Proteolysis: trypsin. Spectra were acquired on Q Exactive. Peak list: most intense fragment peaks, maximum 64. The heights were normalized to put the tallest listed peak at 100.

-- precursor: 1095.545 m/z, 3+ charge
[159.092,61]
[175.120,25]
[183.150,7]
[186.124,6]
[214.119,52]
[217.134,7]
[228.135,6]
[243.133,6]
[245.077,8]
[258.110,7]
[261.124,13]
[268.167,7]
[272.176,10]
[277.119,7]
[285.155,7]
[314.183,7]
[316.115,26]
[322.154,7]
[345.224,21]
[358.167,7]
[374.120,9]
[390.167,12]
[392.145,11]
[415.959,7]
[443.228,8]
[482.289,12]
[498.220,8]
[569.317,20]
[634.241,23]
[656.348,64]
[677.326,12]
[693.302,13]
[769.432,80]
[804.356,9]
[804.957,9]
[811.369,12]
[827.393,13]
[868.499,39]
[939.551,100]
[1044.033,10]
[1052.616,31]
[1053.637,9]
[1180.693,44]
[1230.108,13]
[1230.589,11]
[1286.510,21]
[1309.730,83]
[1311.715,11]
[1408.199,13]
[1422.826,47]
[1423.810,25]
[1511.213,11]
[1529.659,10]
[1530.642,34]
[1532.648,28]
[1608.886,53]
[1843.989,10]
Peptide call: GGVAGEENLEEIDEAYWIEQIAVLSSHGLR - 99%
Chemical formula: C144H222N38O50 | Theoretical neutral mass: 3283.5997 Da | Bonds covered: 17 of 29 | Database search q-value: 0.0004 | From protein: P-type sodium-transporting ATPase4 (THAPSDRAFT_34487, B8C1L0) | Position in protein: 502-531 | Measured neutral mass: 3283.613 Da | Order not fixed by the main ion series: G1-V3, G5-L9, E10-I12, D13-Y16, G28-L29
Explained peaks:
175.120 y1
345.224 y3
482.289 y4
569.317 y5
656.348 y6
769.432 y7
868.499 y8
939.551 y9
1052.616 y10
1180.693 y11
1309.730 y12
1422.826 y13
1608.886 y14
804.957 y14(2+)
1044.033 y18(2+)
214.119 b3
285.155 b4
827.393 b9
186.124 a3
228.135 internal NL
243.133 internal LE
245.077 internal DE
258.110 internal EQ
316.115 internal GEE
159.092 immonium W